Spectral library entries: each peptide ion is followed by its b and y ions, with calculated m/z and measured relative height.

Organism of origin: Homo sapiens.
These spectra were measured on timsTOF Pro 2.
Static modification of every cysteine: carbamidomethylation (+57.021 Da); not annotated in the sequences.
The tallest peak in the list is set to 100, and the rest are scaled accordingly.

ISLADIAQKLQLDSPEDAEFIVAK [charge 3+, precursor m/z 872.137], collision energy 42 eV
1207.644, int 51 [y22++]
1205.605, int 12 [y11]
1181.689, int 14 [b11]
1151.102, int 33 [y21++]
1118.573, int 29 [y10]
1115.584, int 36 [y20++]
1001.528, int 12 [y18++]
892.477, int 25 [y8]
706.413, int 48 [y6]
705.404, int 12 [b13++]
684.393, int 12 [b7]
603.306, int 52 [y11++]
577.371, int 27 [y5]
559.790, int 100 [y10++]
500.271, int 34 [b5]
470.777, int 82 [b9++]
385.245, int 34 [b4]
317.218, int 12 [y3]
218.150, int 84 [y2]

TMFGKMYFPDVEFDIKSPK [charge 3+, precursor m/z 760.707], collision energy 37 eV
1274.663, int 69 [y11]
1218.532, int 31 [b10]
1177.610, int 65 [y10]
1062.583, int 26 [y9]
1024.514, int 42 [y17++]
1006.453, int 32 [b8]
963.515, int 100 [y8]
950.979, int 75 [y16++]
859.384, int 39 [b7]
858.421, int 30 [y14++]
834.472, int 29 [y7]
792.901, int 31 [y13++]
696.321, int 38 [b6]
687.404, int 68 [y6]
659.304, int 81 [b11++]
637.835, int 31 [y11++]
609.770, int 75 [b10++]
589.309, int 29 [y10++]
572.377, int 29 [y5]
565.280, int 31 [b5]
531.795, int 87 [y9++]
503.730, int 55 [b8++]
459.293, int 14 [y4]
437.185, int 31 [b4]
430.196, int 66 [b7++]
331.198, int 74 [y3]
244.166, int 56 [y2]
233.095, int 69 [b2]

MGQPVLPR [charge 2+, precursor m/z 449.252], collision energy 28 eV
766.457, int 6 [y7]
709.436, int 20 [y6]
581.377, int 100 [y5]
484.324, int 28 [y4]
385.256, int 32 [y3]
317.128, int 5 [b3]
272.172, int 22 [y2]

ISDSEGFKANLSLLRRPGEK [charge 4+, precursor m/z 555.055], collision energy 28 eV
951.531, int 10 [y17++]
943.018, int 56 [b17++]
908.015, int 11 [y16++]
843.494, int 53 [y15++]
814.983, int 46 [y14++]
741.449, int 28 [y13++]
677.402, int 55 [y12++]
641.883, int 26 [y11++]
528.320, int 100 [y9++]
430.230, int 10 [y4]